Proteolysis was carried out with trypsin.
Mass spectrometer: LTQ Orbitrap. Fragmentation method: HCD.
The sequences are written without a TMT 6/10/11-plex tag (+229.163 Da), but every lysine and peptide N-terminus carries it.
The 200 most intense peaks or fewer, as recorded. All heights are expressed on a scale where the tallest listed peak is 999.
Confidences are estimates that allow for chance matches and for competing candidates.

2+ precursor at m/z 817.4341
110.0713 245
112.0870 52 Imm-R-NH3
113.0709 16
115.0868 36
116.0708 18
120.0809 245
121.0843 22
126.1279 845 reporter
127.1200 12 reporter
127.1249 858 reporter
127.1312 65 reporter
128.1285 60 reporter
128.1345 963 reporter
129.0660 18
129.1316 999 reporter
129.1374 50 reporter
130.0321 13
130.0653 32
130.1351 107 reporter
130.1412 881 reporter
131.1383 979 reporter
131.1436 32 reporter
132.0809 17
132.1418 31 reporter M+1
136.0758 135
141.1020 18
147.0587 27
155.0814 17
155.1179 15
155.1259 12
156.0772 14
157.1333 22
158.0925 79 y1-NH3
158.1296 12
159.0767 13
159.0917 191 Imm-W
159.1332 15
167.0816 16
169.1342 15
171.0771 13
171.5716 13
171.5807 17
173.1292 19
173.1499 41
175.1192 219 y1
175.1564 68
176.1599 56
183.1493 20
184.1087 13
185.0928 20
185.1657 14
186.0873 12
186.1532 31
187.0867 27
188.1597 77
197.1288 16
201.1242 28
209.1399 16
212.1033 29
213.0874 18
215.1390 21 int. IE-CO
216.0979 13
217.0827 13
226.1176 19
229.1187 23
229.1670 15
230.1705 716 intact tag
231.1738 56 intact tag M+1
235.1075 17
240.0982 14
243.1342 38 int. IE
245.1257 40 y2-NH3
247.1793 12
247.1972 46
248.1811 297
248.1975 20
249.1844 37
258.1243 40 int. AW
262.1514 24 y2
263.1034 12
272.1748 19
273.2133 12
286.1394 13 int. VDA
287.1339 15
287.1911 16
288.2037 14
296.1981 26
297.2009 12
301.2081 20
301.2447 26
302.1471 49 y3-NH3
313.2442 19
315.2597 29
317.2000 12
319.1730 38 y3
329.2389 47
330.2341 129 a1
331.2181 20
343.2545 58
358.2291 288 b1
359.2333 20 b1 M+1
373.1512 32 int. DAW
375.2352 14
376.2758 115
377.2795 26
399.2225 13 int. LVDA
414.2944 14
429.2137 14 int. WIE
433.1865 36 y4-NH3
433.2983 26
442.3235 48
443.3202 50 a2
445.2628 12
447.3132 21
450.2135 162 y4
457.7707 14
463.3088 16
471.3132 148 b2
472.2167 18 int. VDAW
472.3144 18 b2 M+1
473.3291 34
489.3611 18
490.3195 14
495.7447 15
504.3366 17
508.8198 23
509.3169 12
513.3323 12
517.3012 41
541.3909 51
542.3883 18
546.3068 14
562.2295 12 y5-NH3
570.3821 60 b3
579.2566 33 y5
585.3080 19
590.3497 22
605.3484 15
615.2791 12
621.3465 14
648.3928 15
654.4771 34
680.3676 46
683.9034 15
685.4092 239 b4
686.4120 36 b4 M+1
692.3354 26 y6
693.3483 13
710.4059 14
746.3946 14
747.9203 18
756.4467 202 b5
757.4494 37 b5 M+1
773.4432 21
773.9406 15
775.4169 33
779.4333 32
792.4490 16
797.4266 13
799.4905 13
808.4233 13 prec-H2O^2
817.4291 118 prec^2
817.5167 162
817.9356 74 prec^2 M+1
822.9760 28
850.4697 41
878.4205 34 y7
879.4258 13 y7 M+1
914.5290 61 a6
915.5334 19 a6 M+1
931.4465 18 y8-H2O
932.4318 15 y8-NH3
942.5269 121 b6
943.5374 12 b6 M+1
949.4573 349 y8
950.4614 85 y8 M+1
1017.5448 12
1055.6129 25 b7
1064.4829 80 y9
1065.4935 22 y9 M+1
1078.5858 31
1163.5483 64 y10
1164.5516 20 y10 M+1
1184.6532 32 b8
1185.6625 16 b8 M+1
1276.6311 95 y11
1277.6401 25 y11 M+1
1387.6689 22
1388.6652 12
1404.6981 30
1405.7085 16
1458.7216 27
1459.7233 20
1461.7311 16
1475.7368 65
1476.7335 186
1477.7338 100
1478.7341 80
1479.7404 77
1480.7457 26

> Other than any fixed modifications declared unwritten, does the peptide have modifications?
No modification to report.

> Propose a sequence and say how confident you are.
QLVDAWIEMGSR
ID confidence: 0.99

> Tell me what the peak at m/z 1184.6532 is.
Peak at m/z 1184.6532, assigned b8: the first 8 residues (QLVDAWIE), charge 1+.

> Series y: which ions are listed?
y1, y2, y3, y4, y5, y6, y7, y8, y9, y10 and y11.

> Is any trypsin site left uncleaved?
None.